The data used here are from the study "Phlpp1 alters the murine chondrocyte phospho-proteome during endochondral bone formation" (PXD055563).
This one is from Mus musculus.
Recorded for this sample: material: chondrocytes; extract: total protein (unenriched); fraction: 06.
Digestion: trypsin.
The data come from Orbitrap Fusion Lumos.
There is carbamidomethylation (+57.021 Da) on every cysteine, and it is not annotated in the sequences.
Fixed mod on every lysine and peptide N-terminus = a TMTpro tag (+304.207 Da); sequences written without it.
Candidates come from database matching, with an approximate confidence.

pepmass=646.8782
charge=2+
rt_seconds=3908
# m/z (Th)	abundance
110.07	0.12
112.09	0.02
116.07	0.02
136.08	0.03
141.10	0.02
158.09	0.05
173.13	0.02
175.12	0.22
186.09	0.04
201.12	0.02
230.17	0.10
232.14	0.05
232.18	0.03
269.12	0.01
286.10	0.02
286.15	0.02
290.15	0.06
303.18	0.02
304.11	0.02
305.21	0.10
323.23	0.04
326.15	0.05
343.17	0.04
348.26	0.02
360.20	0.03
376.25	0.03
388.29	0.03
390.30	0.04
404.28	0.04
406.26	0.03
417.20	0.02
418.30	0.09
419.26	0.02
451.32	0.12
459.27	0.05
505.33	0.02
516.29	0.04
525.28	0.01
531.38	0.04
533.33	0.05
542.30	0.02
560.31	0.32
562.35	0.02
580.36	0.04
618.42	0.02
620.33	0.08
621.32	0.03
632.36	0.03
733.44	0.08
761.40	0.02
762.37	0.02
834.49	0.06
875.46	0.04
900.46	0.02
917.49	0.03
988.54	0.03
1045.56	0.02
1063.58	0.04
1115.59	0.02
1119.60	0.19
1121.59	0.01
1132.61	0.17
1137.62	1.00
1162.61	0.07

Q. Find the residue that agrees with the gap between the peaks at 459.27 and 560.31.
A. A residue mass of 101.05, that of threonine (T), matches the observed gap of 101.04.

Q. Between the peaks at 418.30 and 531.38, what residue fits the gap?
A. Delta = 113.08; match: leucine or isoleucine (L/I) (residue mass 113.08).

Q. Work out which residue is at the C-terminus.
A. R, that is, arginine.

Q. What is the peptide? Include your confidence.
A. LISDTVGQR
ID confidence: 99%

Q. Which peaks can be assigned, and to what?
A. 112.09 (imm. R-NH3); 158.09 (y1-NH3); 175.12 (y1); 286.10 (int. SDT-H2O); 286.15 (y2-NH3); 303.18 (y2); 304.11 (int. SDT); 305.21 (intact tag); 343.17 (y3-NH3); 360.20 (y3); 390.30 (a1); 417.20 (int. ISDT); 418.30 (b1); 459.27 (y4); 531.38 (b2); 542.30 (y5-H2O); 560.31 (y5); 618.42 (b3); 733.44 (b4); 762.37 (y7); 834.49 (b5); 875.46 (y8)